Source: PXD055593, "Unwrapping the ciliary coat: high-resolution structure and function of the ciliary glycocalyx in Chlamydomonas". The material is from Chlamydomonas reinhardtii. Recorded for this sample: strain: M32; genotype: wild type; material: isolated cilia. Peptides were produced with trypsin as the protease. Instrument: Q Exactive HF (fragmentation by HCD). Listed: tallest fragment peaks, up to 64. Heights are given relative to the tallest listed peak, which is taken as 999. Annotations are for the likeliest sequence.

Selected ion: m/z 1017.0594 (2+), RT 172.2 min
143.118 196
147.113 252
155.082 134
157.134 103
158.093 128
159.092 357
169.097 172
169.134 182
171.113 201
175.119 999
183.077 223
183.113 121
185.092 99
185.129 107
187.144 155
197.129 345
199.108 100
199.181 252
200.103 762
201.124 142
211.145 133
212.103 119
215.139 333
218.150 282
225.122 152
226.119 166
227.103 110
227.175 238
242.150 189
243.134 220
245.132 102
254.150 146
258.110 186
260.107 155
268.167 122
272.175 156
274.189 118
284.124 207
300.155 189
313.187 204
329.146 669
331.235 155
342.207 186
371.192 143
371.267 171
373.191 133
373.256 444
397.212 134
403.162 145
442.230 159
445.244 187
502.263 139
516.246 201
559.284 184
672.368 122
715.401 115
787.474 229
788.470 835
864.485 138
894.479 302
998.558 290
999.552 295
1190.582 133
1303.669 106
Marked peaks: 147.113 y1+ +K, 218.150 y2+ +A, 331.235 y3+ +I, 864.485 y8+, 200.103 b2+ +AQ, 329.146 b3+ +E, 442.230 b4+ +I, 201.124 y2-NH3+, 183.077 b2-NH3+
Interpretation: AQEIMQLIELN[Deamidated]GFTIIAK [0.65]